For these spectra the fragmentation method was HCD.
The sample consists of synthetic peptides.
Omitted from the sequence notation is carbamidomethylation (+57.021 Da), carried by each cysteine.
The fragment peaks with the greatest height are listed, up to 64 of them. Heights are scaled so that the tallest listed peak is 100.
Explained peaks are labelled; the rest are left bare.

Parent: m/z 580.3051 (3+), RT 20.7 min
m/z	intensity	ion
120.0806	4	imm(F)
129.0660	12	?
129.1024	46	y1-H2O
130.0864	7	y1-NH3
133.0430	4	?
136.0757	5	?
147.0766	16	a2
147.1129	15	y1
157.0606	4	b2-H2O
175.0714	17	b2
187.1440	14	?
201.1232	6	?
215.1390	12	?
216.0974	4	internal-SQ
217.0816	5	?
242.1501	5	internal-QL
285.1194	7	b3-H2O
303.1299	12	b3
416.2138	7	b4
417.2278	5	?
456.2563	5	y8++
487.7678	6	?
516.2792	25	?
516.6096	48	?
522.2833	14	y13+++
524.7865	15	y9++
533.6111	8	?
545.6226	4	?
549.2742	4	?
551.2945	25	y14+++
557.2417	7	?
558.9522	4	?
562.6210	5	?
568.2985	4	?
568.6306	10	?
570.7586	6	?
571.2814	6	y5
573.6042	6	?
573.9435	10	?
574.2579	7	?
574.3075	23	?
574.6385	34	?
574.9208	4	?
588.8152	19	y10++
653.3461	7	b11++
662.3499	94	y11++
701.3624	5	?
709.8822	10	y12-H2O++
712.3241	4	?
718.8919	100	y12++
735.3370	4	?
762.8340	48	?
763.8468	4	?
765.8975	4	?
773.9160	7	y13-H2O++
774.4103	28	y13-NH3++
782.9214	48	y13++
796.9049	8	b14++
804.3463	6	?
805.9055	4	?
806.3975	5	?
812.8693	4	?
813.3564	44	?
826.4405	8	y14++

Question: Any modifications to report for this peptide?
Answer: The answer is no.

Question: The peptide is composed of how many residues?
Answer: A total of 15 residues.

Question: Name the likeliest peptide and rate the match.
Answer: SSQLFQHARIHTGEK
Certainty: firm